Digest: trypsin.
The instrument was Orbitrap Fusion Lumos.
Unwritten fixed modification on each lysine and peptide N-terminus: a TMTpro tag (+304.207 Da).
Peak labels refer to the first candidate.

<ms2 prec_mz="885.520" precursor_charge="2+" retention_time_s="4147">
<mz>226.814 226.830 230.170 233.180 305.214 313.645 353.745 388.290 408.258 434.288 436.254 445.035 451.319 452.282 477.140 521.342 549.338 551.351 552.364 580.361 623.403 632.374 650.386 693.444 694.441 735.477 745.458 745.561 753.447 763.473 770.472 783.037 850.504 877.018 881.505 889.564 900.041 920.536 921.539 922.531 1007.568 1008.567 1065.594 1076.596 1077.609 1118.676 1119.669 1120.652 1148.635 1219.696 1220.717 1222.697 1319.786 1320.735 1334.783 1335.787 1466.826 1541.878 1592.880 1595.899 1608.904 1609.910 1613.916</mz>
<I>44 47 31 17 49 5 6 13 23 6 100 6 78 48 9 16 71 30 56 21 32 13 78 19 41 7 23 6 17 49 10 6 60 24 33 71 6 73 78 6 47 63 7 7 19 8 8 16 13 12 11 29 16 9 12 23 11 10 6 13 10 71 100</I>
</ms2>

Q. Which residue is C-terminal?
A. Lysine, symbol K.

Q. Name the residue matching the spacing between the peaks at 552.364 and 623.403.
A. The spacing of 71.039 matches alanine (A), whose residue mass is 71.037.

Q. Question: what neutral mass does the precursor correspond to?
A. 1769.025 Da. Working: subtract the proton mass 1.00728 from the m/z, then multiply by 2.

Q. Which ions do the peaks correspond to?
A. y1 at 451.319, y2 at 552.364, y3 at 623.403, y4 at 694.441, y6 at 920.536, y7 at 1007.568, y8 at 1120.652, y10 at 1334.783, b1 at 436.254, b2 at 549.338, b3 at 650.386, b4 at 763.473, b5 at 850.504, b7 at 1076.596, y1-NH3 at 434.288, b3-H2O at 632.374, b4-H2O at 745.458, a1 at 408.258, a2 at 521.342, a4 at 735.477, whole tag at 305.214, y6 isotope at 921.539

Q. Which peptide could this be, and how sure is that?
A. MITISPEAATK (99%)

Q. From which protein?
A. Scaffold protein for iron-sulfur cluster assembly (sufA, Q6MNP9), residues 30 to 40.